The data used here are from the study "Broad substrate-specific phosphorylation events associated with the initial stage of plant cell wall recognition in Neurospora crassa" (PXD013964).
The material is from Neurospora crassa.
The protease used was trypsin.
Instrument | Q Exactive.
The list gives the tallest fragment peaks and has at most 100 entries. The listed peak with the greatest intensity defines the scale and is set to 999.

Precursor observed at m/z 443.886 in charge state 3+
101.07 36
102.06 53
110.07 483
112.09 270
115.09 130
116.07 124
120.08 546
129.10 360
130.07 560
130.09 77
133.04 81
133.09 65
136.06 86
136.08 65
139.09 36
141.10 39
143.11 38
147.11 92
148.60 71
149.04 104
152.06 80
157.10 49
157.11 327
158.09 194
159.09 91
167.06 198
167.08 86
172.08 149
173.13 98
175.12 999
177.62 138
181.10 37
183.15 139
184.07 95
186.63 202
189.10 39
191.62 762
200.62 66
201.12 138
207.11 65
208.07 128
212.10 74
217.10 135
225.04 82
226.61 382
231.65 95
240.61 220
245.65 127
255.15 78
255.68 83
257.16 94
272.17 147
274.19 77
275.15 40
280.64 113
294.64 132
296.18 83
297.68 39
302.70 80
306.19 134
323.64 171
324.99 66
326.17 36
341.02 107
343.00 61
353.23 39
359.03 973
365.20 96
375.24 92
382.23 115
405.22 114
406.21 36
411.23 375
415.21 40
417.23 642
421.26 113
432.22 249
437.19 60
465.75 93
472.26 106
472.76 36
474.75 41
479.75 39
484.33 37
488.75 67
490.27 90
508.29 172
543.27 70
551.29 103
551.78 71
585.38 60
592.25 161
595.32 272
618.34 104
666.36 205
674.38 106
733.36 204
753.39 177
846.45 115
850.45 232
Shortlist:
  RRS[Phospho]PSASSFVR [high, 99%]
Modifications: phosphorylation on S3
Intensity explained: 36%
Bond coverage: 9 of 10
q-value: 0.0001
Protein: DUF8035 domain-containing protein (NCU05527, Q7S6R3)
Residues: 128-138
Organism: Neurospora crassa
Order not fixed by the main ion series: none
Peaks accounted for:
imm R-NH3: 112.09
imm F: 120.08
b2-NH3++: 148.60
b2++: 157.11
y1-NH3: 158.09
y1: 175.12
b3-H3PO4++: 191.62
b3++: 240.61
y2-NH3: 257.16
y2: 274.19
b2-NH3: 296.18
b5-H2O++: 323.64
b3-H3PO4: 382.23
b8-H3PO4++: 406.21
p-H3PO4+++: 411.23
y3: 421.26
b9-H3PO4++: 479.75
y4-H2O: 490.27
y4: 508.29
y5: 595.32
y6: 666.36
y7: 753.39
y8: 850.45